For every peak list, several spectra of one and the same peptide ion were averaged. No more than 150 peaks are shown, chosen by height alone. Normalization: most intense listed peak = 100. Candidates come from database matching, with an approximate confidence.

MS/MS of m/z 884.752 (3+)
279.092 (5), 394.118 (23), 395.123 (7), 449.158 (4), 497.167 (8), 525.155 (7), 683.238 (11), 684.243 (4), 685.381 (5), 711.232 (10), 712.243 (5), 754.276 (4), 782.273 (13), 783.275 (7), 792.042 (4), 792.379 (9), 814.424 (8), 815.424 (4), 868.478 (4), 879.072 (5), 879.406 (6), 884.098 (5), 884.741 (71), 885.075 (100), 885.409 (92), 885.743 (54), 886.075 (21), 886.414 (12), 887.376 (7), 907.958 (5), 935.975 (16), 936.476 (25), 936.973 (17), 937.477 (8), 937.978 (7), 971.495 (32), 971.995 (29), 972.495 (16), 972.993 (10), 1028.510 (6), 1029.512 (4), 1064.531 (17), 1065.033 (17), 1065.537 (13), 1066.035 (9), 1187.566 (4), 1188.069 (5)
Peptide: YDDMWAGWC[+57.0215]VKVIC[+57.0215]DHLSLGVK (90%)
Molecular formula: C119H178N30O33S3 | Intensity explained: 91% | Bond coverage: 8 of 21 | Protein: Probable UDP-arabinopyranose mutase 1 (UPTG, P80607) | Location: 244-265 | Taxon: Zea mays | Order not shown by the fragments: Y1-D2, G7-W8, C9-I13, D15-K22
Peak identities:
y8: 868.478
y9 +C[+57.0215]: 1028.510
y14++: 814.424
y16++ +GW: 935.975
y17++ +A: 971.495
y18++ +W: 1064.531
y20++ +DM: 1187.566
y20+++: 792.042
b2 +YD: 279.092
b3 +D: 394.118
b4 +M: 525.155
b5 +W: 711.232
b6 +A: 782.273
a4: 497.167
a5: 683.238
a6: 754.276
precursor-NH3+++: 879.072
precursor+++: 884.741
b3 iso1: 395.123
a5 iso1: 684.243
b5 iso1: 712.243
b6 iso1: 783.275
y20+++ iso1: 792.379
precursor-NH3+++ iso1: 879.406
precursor+++ iso1: 885.075
precursor+++ iso2: 885.409
precursor+++ iso3: 885.743
y16++ iso1: 936.476
y16++ iso2: 936.973
y16++ iso3: 937.477
y17++ iso1: 971.995
y17++ iso2: 972.495
y17++ iso3: 972.993
y9 iso1: 1029.512
y18++ iso1: 1065.033
y18++ iso2: 1065.537
y18++ iso3: 1066.035
y20++ iso1: 1188.069

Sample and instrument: organism=Zea mays. Fragmentation = CID.